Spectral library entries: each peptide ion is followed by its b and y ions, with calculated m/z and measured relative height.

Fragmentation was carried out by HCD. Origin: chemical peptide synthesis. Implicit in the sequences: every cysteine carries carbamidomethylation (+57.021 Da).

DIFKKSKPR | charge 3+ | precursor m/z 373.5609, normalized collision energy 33
175.119 37 y(1)+
229.118 7 b(2)+
272.172 34 y(2)+
308.200 8 y(5)++
372.248 32 y(6)++
400.267 8 y(3)+
445.782 43 y(7)++
487.299 73 y(4)+
615.394 100 y(5)+
743.489 8 y(6)+

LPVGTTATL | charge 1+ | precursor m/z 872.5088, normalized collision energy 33
211.144 100 b(2)+
233.150 25 y(2)+
304.187 9 y(3)+
310.213 40 b(3)+
367.234 61 b(4)+
405.234 5 y(4)+
468.282 49 b(5)+
563.304 14 y(6)+
569.329 37 b(6)+
640.366 53 b(7)+
662.372 7 y(7)+
741.414 68 b(8)+
759.425 91 y(8)+

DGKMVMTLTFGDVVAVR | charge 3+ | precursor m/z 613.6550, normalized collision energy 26
175.119 11 y(1)+
345.224 20 y(3)+
438.720 7 b(8)++
444.293 42 y(4)+
531.260 7 b(5)+
543.361 22 y(5)+
658.388 33 y(6)+
662.300 7 b(6)+
715.410 100 y(7)+
763.348 37 b(7)+
862.465 48 y(16)++
862.478 48 y(8)+
876.432 11 b(8)+
963.526 32 y(9)+
977.479 22 b(9)+

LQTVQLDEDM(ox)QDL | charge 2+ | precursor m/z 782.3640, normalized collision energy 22
242.150 59 b(2)+
247.129 63 y(2)+
343.198 53 b(3)+
375.187 42 y(3)+
442.266 66 b(4)+
522.223 23 y(4)+
570.325 68 b(5)+
637.250 71 y(5)+
683.409 100 b(6)+
766.292 34 y(6)+
798.436 58 b(7)+
881.319 88 y(7)+
927.478 32 b(8)+
994.403 71 y(8)+
1042.505 23 b(9)+
1122.462 73 y(9)+
1189.541 38 b(10)+
1221.530 13 y(10)+
1317.599 28 b(11)+
1432.626 36 b(12)+

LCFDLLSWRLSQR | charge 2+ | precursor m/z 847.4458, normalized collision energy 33
175.119 38 y(1)+
274.122 18 b(2)+
390.210 4 y(3)+
466.757 4 y(7)++
503.294 8 y(4)+
523.299 2 y(8)++
536.217 14 b(4)+
579.841 100 y(9)++
637.354 4 y(10)++
649.301 8 b(5)+
710.888 7 y(11)++
790.904 9 y(12)++
1519.773 4 b(12)+

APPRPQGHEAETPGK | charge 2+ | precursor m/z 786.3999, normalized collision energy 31
147.113 7 y(1)+
169.097 5 b(2)+
204.134 11 y(2)+
301.187 100 y(3)+
402.235 24 y(4)+
422.251 8 b(4)+
485.746 6 b(9)++
521.265 5 b(10)++
531.277 4 y(5)+
585.786 18 b(11)++
602.314 8 y(6)+
636.310 25 b(12)++
647.362 4 b(6)+
684.836 6 b(13)++
702.355 4 y(13)++
713.347 11 b(14)++
750.881 11 y(14)++
841.443 7 b(8)+
970.485 9 b(9)+
1041.522 6 b(10)+
1150.549 5 y(11)+
1170.565 26 b(11)+
1271.613 46 b(12)+
1306.650 2 y(12)+
1403.703 7 y(13)+

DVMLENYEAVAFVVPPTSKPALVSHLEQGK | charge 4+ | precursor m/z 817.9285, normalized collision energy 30
147.113 3 y(1)+
215.103 21 b(2)+
332.193 4 y(3)+
346.143 22 b(3)+
459.227 6 b(4)+
461.235 3 y(4)+
531.298 3 y(15)+++
563.649 28 y(16)+++
574.320 2 y(5)+
588.270 4 b(5)+
589.830 1 y(11)++
596.672 3 y(17)+++
711.378 2 y(6)+
747.917 2 y(14)++
796.444 12 y(15)++
798.410 4 y(7)+
844.970 100 y(16)++
894.504 17 y(17)++
897.479 3 y(8)+
937.496 2 y(26)+++
944.039 7 y(18)++
1017.573 9 y(19)++
1053.091 8 y(20)++
1102.625 3 y(21)++
1164.524 2 b(10)+
1178.653 7 y(11)+
1202.665 2 y(23)++
1235.561 4 b(11)+
1382.630 2 b(12)+
1688.933 2 y(16)+

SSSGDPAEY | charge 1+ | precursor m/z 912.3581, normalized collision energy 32
175.071 8 b(2)+
182.081 4 y(1)+
262.103 1 b(3)+
311.124 14 y(2)+
319.125 1 b(4)+
382.161 8 y(3)+
434.152 22 b(5)+
479.214 100 y(4)+
531.205 4 b(6)+
594.241 3 y(5)+
602.242 28 b(7)+
651.262 1 y(6)+
731.284 24 b(8)+
738.294 1 y(7)+

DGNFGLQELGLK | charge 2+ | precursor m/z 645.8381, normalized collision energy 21
147.113 18 y(1)+
173.056 6 b(2)+
260.197 6 y(2)+
287.099 63 b(3)+
317.218 35 y(3)+
400.747 1 y(7)++
430.302 13 y(4)+
434.167 35 b(4)+
491.188 8 b(5)+
502.792 11 y(9)++
559.345 19 y(5)+
559.814 21 y(10)++
588.325 4 y(11)++
604.273 11 b(6)+
687.404 47 y(6)+
732.331 4 b(7)+
800.488 19 y(7)+
857.509 100 y(8)+
861.374 4 b(8)+
974.458 5 b(9)+
1004.578 29 y(9)+
1031.479 2 b(10)+
1118.620 1 y(10)+
1144.563 5 b(11)+

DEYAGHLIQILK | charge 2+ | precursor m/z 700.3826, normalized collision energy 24
147.113 41 y(1)+
245.077 41 b(2)+
260.197 37 y(2)+
373.281 9 y(3)+
408.140 35 b(3)+
432.787 12 y(7)++
461.298 13 y(8)++
479.177 14 b(4)+
496.816 31 y(9)++
501.340 20 y(4)+
514.246 18 b(9)++
570.788 13 b(10)++
578.348 100 y(10)++
614.424 16 y(5)+
627.330 5 b(11)++
642.869 28 y(11)++
673.258 21 b(6)+
727.508 24 y(6)+
786.342 18 b(7)+
864.567 19 y(7)+
899.426 22 b(8)+
921.588 58 y(8)+
992.625 34 y(9)+
1027.484 25 b(9)+
1140.568 44 b(10)+
1155.688 19 y(10)+
1253.652 26 b(11)+

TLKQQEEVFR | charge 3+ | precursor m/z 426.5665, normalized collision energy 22
161.597 1 y(2)++
175.119 4 y(1)+
211.132 1 y(3)++
215.139 15 b(2)+
236.150 1 b(4)++
275.653 1 y(4)++
300.179 2 b(5)++
322.187 11 y(2)+
343.234 1 b(3)+
364.701 6 b(6)++
404.203 1 y(6)++
421.256 16 y(3)+
429.222 4 b(7)++
468.233 2 y(7)++
471.293 2 b(4)+
478.756 1 b(8)++
532.280 100 y(8)++
550.298 21 y(4)+
588.822 22 y(9)++
599.351 3 b(5)+
679.341 5 y(5)+
728.394 1 b(6)+
807.400 1 y(6)+
857.436 1 b(7)+
935.458 2 y(7)+